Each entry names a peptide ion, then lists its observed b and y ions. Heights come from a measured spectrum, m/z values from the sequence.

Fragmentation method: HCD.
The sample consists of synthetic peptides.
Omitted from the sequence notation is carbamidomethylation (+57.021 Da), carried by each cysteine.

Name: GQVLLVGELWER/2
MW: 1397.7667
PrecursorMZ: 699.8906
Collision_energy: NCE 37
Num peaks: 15
175.119 21 y1
186.087 100 b2
285.156 50 b3
304.162 5 y2
398.240 11 b4
490.241 7 y3
511.324 3 b5
603.325 16 y4
610.392 1 b6
732.367 5 y5
789.389 47 y6
888.457 41 y7
1001.541 33 y8
1114.625 23 y9
1213.694 8 y10

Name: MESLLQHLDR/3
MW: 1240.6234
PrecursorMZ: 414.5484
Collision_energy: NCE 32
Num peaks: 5
175.119 73 y1
403.230 37 y3
540.289 100 y4
668.347 60 y5
781.432 39 y6

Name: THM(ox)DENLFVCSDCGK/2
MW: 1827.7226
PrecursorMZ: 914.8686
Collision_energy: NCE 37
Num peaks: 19
147.113 9 y1
204.134 28 y2
239.114 100 b2
364.165 63 y3
386.149 7 b3
479.192 22 y4
501.176 7 b4
566.224 36 y5
630.219 6 b5
726.255 67 y6
744.262 13 b6
825.323 30 y7
857.346 8 b7
972.391 25 y8
1004.414 5 b8
1085.475 9 y9
1199.518 8 y10
1328.561 3 y11
1443.588 7 y12

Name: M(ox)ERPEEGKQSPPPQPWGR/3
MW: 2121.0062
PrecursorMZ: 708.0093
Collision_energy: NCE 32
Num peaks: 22
175.119 8 y1
370.696 8 y6++
419.222 47 y7++
467.748 100 y8++
487.224 6 b8++
515.273 22 y4
551.253 21 b9++
594.769 25 b10++
659.282 11 b5
691.822 10 b12++
740.384 49 y6
788.324 15 b6
837.437 76 y7
845.346 13 b7
923.471 8 y16++
934.489 92 y8
973.441 28 b8
974.455 13 b17++
1021.521 53 y9
1101.499 6 b9
1149.580 10 y10
1188.531 17 b10

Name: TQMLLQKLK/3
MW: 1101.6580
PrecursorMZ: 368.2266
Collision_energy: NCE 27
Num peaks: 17
147.113 34 y1
194.650 1 y3++
230.114 55 b2
258.679 3 y4++
260.197 29 y2
315.221 16 y5++
361.154 32 b3
371.763 27 y6++
388.292 37 y3
437.283 41 y7++
474.238 11 b4
501.312 6 y8++
516.350 60 y4
587.322 2 b5
629.434 100 y5
742.519 46 y6
873.559 3 y7

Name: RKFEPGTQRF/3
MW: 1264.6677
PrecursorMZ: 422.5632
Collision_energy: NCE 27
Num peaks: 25
143.105 1 b2++
166.086 2 y1
216.640 5 b3++
225.627 1 y3++
276.150 4 y4++
281.161 23 b4++
285.203 5 b2
304.661 1 y5++
322.187 4 y2
329.687 29 b5++
353.188 100 y6++
358.198 17 b6++
408.722 6 b7++
432.272 7 b3
450.246 18 y3
472.751 1 b8++
550.802 1 b9++
551.294 23 y4
555.291 1 y9++
561.314 52 b4
608.315 43 y5
705.368 47 y6
715.389 2 b6
834.410 1 y7
981.479 1 y8

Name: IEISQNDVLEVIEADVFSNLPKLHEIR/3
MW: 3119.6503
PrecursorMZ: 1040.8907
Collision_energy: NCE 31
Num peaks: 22
175.119 21 y1
243.134 100 b2
288.203 15 y2
356.218 15 b3
417.246 7 y3
443.250 4 b4
554.305 15 y4
667.389 5 y5
677.385 6 y11++
819.952 6 y14++
884.473 11 y15++
892.536 33 y7
941.015 14 y16++
990.549 20 y17++
1055.071 13 y18++
1111.613 18 y19++
1206.695 12 y10
1218.660 8 y21++
1275.682 10 y22++
1353.764 12 y11
1452.832 9 y12
1638.896 8 y14

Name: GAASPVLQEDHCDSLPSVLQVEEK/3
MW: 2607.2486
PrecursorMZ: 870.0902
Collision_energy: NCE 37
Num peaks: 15
129.066 100 b2
147.113 29 y1
200.103 84 b3
276.155 42 y2
287.135 43 b4
405.198 35 y3
504.266 59 y4
514.785 10 y9++
632.325 39 y5
745.409 62 y6
844.477 15 y7
931.509 29 y8
1028.562 94 y9
1228.678 12 y11
1343.705 10 y12

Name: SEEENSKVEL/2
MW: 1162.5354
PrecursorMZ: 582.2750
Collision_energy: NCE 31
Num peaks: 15
132.102 31 y1
217.082 100 b2
261.145 5 y2
346.124 26 b3
475.167 7 b4
488.308 15 y4
575.340 17 y5
589.210 3 b5
676.242 12 b6
689.383 23 y6
804.337 8 b7
818.425 22 y7
903.405 22 b8
947.468 30 y8
1032.448 11 b9

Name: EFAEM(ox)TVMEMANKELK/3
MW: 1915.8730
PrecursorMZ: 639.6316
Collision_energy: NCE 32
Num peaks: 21
147.113 100 y1
260.197 68 y2
277.118 28 b2
348.155 15 b3
389.239 9 y3
417.231 14 y7++
481.752 9 y8++
517.334 10 y4
547.273 68 y9++
596.807 29 y10++
631.377 19 y5
647.331 56 y11++
702.414 37 y6
720.848 56 y12++
785.370 36 y13++
820.888 43 y14++
833.455 97 y7
962.498 51 y8
1093.538 98 y9
1192.606 26 y10
1293.654 20 y11